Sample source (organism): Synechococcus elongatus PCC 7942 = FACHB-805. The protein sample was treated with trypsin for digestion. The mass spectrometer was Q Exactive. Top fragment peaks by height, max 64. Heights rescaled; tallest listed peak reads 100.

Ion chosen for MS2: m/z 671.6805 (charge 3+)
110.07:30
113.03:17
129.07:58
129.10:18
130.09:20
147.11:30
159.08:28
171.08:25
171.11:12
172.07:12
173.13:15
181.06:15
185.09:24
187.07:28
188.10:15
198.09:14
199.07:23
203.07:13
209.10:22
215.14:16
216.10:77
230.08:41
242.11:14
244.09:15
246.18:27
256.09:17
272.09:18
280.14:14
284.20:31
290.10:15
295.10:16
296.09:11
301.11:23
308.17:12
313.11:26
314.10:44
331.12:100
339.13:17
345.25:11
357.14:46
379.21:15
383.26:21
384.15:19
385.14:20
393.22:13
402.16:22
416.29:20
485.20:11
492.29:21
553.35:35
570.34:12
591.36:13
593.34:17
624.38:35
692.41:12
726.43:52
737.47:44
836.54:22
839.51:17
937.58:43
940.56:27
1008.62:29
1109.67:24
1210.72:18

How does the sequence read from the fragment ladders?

Precursor m/z 671.6805 at 3+ works out to 2012.020 Da neutral mass.

y ions: C-terminus first, starting mass water plus a proton (19.018):
y1 147.11: +128.09 = K
y2 246.18: +99.07 = V
y3 345.25: +99.07 = V
y4 416.29: +71.04 = A
y5 553.35: +137.06 = H
y6 624.38: +71.03 = A
y7 737.47: +113.09 = L/I
y8 836.54: +99.07 = V
y9 937.58: +101.04 = T
y10 1008.62: +71.04 = A
y11 1109.67: +101.05 = T
y12 1210.72: +101.05 = T
Final y -> MH+: 802.31 = unidentified residues

The b ions, taken from the N-terminus, build up from a proton (1.007):
b2 216.10: +215.09 = tentatively N + T, or Q + S, order unknown
b3 331.12: +115.02 = D
b4 402.16: +71.04 = A

Given the precursor mass, the b ion at 402.16 and the y ion at 1210.72 break bonds that are 401.15 apart: unidentified residues

So far the sequence reads [gap 215.09]DA[gap 401.15]TTATVLAHAVVK, with masses in place of the unread parts. Read L as L or I.

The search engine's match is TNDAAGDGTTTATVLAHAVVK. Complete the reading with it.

215.09 = TN (calculated 215.091)
401.15 = AGDGT (calculated 401.155)
Peptide mass: 2012.017 Da (calculated).

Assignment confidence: 99%
Labelled peaks: [(110.07, "immonium H"), (129.07, "int(AG)"), (129.10, "y1-H2O"), (130.09, "y1-NH3"), (147.11, "y1"), (159.08, "int(GT)"), (171.11, "int(AV)"), (173.13, "y3++"), (187.07, "int(DA)"), (188.10, "a2"), (198.09, "b2-H2O"), (199.07, "b2-NH3"), (209.10, "int(AH)"), (216.10, "b2"), (230.08, "int(ND)"), (244.09, "int(AGD)"), (246.18, "y2"), (280.14, "int(AHA)"), (284.20, "int(VLA)"), (301.11, "int(NDA)"), (308.17, "int(HAV)"), (313.11, "b3-H2O"), (314.10, "b3-NH3"), (331.12, "b3"), (345.25, "y3"), (379.21, "int(AHAV)"), (384.15, "b4-H2O"), (385.14, "b4-NH3"), (393.22, "int(LAHA)"), (402.16, "b4"), (416.29, "y4"), (553.35, "y5"), (624.38, "y6"), (737.47, "y7"), (836.54, "y8"), (937.58, "y9"), (1008.62, "y10"), (1109.67, "y11"), (1210.72, "y12")]